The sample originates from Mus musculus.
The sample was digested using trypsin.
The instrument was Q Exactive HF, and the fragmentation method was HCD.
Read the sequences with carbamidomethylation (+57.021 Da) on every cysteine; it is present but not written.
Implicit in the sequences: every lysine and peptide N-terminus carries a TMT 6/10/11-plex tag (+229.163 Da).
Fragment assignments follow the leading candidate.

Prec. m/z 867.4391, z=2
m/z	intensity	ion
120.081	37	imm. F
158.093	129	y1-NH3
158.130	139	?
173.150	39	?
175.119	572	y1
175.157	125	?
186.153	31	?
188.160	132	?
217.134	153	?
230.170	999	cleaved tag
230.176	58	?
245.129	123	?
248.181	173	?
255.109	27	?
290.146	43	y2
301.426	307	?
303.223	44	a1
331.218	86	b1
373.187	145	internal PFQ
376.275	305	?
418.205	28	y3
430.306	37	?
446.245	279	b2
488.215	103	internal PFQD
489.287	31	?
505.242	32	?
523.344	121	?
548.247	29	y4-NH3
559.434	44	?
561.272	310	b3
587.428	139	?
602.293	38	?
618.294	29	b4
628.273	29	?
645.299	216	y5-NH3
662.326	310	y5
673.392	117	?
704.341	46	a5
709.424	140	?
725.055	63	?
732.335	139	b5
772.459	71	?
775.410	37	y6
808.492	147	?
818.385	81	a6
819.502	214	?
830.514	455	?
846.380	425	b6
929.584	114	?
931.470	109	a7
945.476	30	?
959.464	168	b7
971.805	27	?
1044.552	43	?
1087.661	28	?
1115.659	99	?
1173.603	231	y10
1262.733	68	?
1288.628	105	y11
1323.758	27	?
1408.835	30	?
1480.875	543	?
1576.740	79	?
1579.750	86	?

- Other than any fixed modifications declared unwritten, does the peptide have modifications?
  Modified: yes (deamidation on N3).

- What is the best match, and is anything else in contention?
  TDN(+0.98)GNNLLPFQDR
Estimated confidence: confident, 99%

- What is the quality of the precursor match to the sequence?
  Calculated m/z: 867.4364; error: +3.1 ppm.